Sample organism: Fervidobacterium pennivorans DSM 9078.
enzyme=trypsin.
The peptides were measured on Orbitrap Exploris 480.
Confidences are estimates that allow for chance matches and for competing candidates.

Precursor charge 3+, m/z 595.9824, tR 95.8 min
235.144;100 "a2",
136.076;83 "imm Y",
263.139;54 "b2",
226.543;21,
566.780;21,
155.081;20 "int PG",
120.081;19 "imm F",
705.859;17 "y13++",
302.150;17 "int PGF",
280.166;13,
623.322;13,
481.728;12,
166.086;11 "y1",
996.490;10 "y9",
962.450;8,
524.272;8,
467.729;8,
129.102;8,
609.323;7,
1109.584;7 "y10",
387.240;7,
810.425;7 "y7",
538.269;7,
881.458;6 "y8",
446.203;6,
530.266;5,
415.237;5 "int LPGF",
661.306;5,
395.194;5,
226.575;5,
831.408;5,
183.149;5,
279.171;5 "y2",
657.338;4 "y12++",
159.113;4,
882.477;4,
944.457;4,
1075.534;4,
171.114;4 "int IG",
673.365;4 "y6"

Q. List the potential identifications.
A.
- YVLPGFIDAHSHIGLF (prob. 99%)